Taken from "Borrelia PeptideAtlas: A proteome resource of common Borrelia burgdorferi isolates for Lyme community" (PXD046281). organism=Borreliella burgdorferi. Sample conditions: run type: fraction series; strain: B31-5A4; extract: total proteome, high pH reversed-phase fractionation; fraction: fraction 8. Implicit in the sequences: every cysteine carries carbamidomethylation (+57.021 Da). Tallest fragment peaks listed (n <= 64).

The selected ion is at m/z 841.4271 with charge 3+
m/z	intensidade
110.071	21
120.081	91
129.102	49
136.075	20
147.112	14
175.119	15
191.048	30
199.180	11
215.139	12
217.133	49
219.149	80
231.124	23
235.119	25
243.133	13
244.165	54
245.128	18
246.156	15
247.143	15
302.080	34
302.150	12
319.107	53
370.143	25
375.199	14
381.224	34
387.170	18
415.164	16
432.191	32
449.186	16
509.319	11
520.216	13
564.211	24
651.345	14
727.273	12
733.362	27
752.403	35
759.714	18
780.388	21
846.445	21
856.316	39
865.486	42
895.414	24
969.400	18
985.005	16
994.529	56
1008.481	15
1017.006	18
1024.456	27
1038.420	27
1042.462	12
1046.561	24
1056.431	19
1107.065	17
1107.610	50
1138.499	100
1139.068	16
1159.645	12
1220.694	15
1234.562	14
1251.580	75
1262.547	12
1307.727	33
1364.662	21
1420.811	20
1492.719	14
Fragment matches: 110.071 -> immonium H | 120.081 -> immonium F | 129.102 -> y1-H2O | 136.075 -> immonium Y | 147.112 -> y1 | 219.149 -> a2 | 244.165 -> y2 | 247.143 -> b2 | 302.150 -> internal PFG | 381.224 -> y3 | 449.186 -> internal PFGM(ox) | 509.319 -> y4 | 564.211 -> internal PFGM(ox)D | 727.273 -> internal PFGM(ox)DY | 752.403 -> y6 | 865.486 -> y7 | 994.529 -> y8 | 1107.610 -> y9 | 1220.694 -> y10 | 1307.727 -> y11 | 1420.811 -> y12
Top candidate: FVPFGM(ox)DYELSLLEINEKHPK (high)
Precursor mass error: +1.3 ppm; Cleavages seen: 12 of 20